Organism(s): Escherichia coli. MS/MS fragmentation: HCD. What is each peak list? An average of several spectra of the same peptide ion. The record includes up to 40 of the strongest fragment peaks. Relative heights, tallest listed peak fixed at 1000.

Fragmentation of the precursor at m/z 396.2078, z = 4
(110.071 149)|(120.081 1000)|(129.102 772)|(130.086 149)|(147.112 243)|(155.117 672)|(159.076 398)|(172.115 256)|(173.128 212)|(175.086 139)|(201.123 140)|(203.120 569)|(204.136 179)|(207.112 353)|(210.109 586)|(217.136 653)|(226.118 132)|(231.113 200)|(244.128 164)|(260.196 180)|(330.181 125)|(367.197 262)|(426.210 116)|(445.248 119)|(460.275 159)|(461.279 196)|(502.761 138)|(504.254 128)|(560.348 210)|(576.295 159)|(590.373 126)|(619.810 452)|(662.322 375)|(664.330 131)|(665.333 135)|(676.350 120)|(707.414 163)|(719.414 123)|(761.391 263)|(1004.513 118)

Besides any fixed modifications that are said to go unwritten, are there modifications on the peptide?
No, none.

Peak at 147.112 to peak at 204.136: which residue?
That is a gap of 57.024, so it matches glycine (G) (residue mass 57.021).

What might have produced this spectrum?
#1 VMLSFDKVSAHYGK - 99%

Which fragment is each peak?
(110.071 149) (imm H)|(120.081 1000) (imm F)|(129.102 772) (y1-H2O)|(130.086 149) (y1-NH3)|(147.112 243) (y1)|(155.117 672) (n/a)|(159.076 398) (SA internal)|(172.115 256) (n/a)|(173.128 212) (LS-CO internal)|(175.086 139) (n/a)|(201.123 140) (LS internal)|(203.120 569) (a2)|(204.136 179) (y2)|(207.112 353) (n/a)|(210.109 586) (n/a)|(217.136 653) (n/a)|(226.118 132) (n/a)|(231.113 200) (b2)|(244.128 164) (DK internal)|(260.196 180) (n/a)|(330.181 125) (n/a)|(367.197 262) (y3)|(426.210 116) (n/a)|(445.248 119) (y8 2+)|(460.275 159) (n/a)|(461.279 196) (n/a)|(502.761 138) (y9 2+)|(504.254 128) (y4)|(560.348 210) (n/a)|(576.295 159) (y10 2+)|(590.373 126) (n/a)|(619.810 452) (y11 2+)|(662.322 375) (y6)|(664.330 131) (n/a)|(665.333 135) (n/a)|(676.350 120) (y12 2+)|(707.414 163) (n/a)|(719.414 123) (n/a)|(761.391 263) (y7)|(1004.513 118) (y9)

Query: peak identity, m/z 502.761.
The ion y9 2+ accounts for m/z 502.761: the last 9 residues (DKVSAHYGK), charge 2+.